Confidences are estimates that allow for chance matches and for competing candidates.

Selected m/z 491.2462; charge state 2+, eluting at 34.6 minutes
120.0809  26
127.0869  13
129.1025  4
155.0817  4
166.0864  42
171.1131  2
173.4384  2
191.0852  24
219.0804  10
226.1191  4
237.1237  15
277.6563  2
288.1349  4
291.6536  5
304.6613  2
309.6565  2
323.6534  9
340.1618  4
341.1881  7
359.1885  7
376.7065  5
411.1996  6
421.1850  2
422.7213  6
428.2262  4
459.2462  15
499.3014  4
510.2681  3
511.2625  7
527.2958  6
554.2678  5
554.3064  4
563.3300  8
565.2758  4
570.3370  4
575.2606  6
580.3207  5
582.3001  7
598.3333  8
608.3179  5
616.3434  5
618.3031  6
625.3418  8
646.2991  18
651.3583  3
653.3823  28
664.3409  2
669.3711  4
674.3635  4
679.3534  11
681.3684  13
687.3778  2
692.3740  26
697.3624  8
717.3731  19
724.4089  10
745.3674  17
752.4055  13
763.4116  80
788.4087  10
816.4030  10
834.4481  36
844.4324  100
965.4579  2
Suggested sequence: M[Oxidation]AAERAVAF
Probability correct: 0.99
PTMs: oxidation on M1 | Monoisotopic mass: 980.4750 Da | Backbone bonds with an ion: 8 of 8 | Protein match: Nuclear receptor subfamily 2 group F member 6 (NR2F6, P10588) | Organism: Homo sapiens
Peak assignments: 120.08 = F immonium, 155.08 = b2-CH4SO, 166.09 = y1, 171.11 = AV internal, 191.09 = a2, 219.08 = b2, 226.12 = b3-CH4SO, 237.12 = y2, 288.13 = b5^2+, 323.65 = b6^2+, 428.23 = AAER internal, 459.25 = p-CH4SO^2+, 511.26 = b5-CH4SO, 563.33 = y5, 575.26 = b5, 582.30 = b6-CH4SO, 618.30 = a6, 646.30 = b6, 674.36 = y6-H2O, 681.37 = b7-CH4SO, 692.37 = y6, 717.37 = a7, 745.37 = b7, 752.41 = b8-CH4SO, 763.41 = y7, 788.41 = a8, 816.40 = b8, 834.45 = y8

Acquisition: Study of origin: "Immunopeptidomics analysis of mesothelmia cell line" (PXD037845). The sample material stems from Homo sapiens. Protease digestion: not performed. MS instrument: Orbitrap Fusion.